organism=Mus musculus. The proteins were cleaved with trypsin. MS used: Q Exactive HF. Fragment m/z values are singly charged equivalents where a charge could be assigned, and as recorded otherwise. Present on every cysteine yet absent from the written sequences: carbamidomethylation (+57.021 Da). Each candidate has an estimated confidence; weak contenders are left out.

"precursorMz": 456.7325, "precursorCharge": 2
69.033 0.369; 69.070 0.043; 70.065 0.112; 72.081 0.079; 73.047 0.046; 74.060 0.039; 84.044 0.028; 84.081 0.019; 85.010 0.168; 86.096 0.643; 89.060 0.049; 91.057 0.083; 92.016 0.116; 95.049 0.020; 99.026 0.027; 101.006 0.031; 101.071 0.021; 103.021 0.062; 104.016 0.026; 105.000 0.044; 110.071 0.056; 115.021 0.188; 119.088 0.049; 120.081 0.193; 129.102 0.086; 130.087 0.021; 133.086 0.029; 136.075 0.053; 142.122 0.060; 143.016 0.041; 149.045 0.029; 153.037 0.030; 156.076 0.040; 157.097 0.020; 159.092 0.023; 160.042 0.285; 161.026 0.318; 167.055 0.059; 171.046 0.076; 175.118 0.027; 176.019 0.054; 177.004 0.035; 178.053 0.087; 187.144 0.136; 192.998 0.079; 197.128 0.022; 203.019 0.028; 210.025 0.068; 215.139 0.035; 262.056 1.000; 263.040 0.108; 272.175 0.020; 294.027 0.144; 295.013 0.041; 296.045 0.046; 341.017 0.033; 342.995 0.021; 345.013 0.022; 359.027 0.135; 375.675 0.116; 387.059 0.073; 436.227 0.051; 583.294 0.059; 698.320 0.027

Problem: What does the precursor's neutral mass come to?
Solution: Subtract 1.00728 from the m/z and multiply the result by 2: 911.450 Da.

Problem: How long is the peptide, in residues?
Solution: 8 residues in total.

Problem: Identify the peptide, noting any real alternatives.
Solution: ITDFGFGR
Probability correct: 0.95

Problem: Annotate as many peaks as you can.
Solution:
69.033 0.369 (?); 69.070 0.043 (?); 70.065 0.112 (?); 72.081 0.079 (?); 73.047 0.046 (?); 74.060 0.039 (imm(T)); 84.044 0.028 (?); 84.081 0.019 (?); 85.010 0.168 (?); 86.096 0.643 (imm(L/I)); 89.060 0.049 (?); 91.057 0.083 (?); 92.016 0.116 (?); 95.049 0.020 (?); 99.026 0.027 (?); 101.006 0.031 (?); 101.071 0.021 (?); 103.021 0.062 (?); 104.016 0.026 (?); 105.000 0.044 (?); 110.071 0.056 (?); 115.021 0.188 (?); 119.088 0.049 (?); 120.081 0.193 (imm(F)); 129.102 0.086 (?); 130.087 0.021 (?); 133.086 0.029 (?); 136.075 0.053 (?); 142.122 0.060 (?); 143.016 0.041 (?); 149.045 0.029 (?); 153.037 0.030 (?); 156.076 0.040 (?); 157.097 0.020 (?); 159.092 0.023 (?); 160.042 0.285 (?); 161.026 0.318 (?); 167.055 0.059 (?); 171.046 0.076 (?); 175.118 0.027 (y1); 176.019 0.054 (?); 177.004 0.035 (?); 178.053 0.087 (?); 187.144 0.136 (a2); 192.998 0.079 (?); 197.128 0.022 (b2-H2O); 203.019 0.028 (?); 210.025 0.068 (?); 215.139 0.035 (b2); 262.056 1.000 (?); 263.040 0.108 (?); 272.175 0.020 (?); 294.027 0.144 (?); 295.013 0.041 (?); 296.045 0.046 (?); 341.017 0.033 (?); 342.995 0.021 (?); 345.013 0.022 (?); 359.027 0.135 (?); 375.675 0.116 (?); 387.059 0.073 (?); 436.227 0.051 (y4); 583.294 0.059 (y5); 698.320 0.027 (y6)

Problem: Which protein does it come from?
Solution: Testis-specific serine/threonine-protein kinase 6 (Tssk6, Q925K9), residues 152 to 159.

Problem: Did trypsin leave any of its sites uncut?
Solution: No missed cleavages.

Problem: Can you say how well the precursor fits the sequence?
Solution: The error is +0.4 ppm relative to the theoretical m/z of 456.7323.

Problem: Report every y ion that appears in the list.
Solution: y1, y4, y5 and y6.